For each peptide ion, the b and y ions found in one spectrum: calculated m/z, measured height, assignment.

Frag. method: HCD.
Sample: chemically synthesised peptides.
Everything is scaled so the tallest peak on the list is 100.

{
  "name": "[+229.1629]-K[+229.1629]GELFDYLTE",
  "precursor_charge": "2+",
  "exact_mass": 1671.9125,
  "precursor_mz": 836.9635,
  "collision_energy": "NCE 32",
  "mz": [148.060, 249.108, 517.326, 574.839, 587.428, 656.371, 712.913, 763.437, 773.492, 886.576, 1148.672, 1311.735],
  "relInt": [3, 11, 5, 100, 2, 52, 28, 8, 2, 1, 4, 2],
  "ion": ["y1", "y2", "b5^2", "b6^2", "b1", "b7^2", "b8^2", "b9^2", "b3", "b4", "b6", "b7"]
}

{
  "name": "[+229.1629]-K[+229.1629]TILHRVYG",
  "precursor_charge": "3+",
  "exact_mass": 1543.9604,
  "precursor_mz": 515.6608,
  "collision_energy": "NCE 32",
  "mz": [239.103, 294.218, 344.742, 401.284, 457.826, 494.272, 526.355, 631.331, 744.415, 857.499, 958.547],
  "relInt": [37, 62, 60, 100, 92, 12, 73, 35, 65, 21, 31],
  "ion": ["y2", "b1^2", "b2^2", "b3^2", "b4^2", "y4", "b5^2", "y5", "y6", "y7", "y8"]
}

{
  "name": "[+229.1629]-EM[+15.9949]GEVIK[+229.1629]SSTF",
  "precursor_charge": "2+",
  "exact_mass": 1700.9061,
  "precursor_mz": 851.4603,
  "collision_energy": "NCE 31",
  "mz": [267.134, 359.213, 506.248, 563.270, 631.365, 674.881, 692.312, 718.397, 768.921, 791.381, 798.456, 904.465, 911.540, 1010.608, 1139.651, 1196.672, 1343.708],
  "relInt": [3, 80, 13, 7, 54, 29, 27, 43, 47, 32, 100, 27, 51, 40, 10, 39, 9],
  "ion": ["y2", "b1", "b2", "b3", "b7^2", "b8^2", "b4", "b9^2", "b10^2", "b5", "y5", "b6", "y6", "y7", "y8", "y9", "y10"]
}

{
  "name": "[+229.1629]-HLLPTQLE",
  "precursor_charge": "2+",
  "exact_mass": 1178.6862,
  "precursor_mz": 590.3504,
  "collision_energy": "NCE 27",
  "mz": [148.060, 261.145, 345.729, 367.229, 389.203, 396.252, 460.282, 480.313, 516.824, 587.304, 593.397, 700.388, 791.498, 919.556],
  "relInt": [5, 24, 3, 6, 3, 4, 49, 17, 24, 29, 100, 3, 11, 19],
  "ion": ["y1", "y2", "b4^2", "b1", "y3", "b5^2", "b6^2", "b2", "b7^2", "y5", "b3", "y6", "b5", "b6"]
}